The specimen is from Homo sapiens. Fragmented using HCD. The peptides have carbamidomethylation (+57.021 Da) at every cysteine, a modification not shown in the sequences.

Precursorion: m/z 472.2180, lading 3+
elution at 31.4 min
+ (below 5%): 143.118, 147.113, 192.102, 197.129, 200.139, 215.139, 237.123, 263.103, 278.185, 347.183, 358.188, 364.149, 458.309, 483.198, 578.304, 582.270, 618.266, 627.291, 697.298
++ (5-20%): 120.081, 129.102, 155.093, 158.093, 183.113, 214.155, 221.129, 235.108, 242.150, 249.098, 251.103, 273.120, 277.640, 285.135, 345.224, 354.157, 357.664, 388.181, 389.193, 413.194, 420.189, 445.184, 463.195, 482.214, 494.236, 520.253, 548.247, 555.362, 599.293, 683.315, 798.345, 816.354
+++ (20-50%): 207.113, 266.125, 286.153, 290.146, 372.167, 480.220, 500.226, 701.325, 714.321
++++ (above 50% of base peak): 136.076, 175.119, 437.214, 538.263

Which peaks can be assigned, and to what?
175.119 y1 +R
290.146 y2 +D
437.214 y3 +F
538.263 y4 +T
701.325 y5 +Y
816.354 y6 +D
235.108 b2 +SF
372.167 b3 +H
500.226 b4 +Q
599.293 b5 +V
714.321 b6 +D
357.664 b6²⁺
158.093 y1-NH3
273.120 y2-NH3
420.189 y3-NH3
520.253 y4-H2O
683.315 y5-H2O
798.345 y6-H2O
354.157 b3-H2O
482.214 b4-H2O
483.198 b4-NH3
582.270 b5-NH3
697.298 b6-NH3
207.113 a2
263.103 internal-FD
266.125 internal-HQ
285.135 internal-FH
364.149 internal-TFD
413.194 internal-FHQ
480.220 internal-HQVD
120.081 immonium F
136.076 immonium Y

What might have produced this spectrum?
SFHQVDYTFDR 99%

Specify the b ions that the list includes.
b2, b3, b4, b5 and b6.

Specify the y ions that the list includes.
y1, y2, y3, y4, y5 and y6.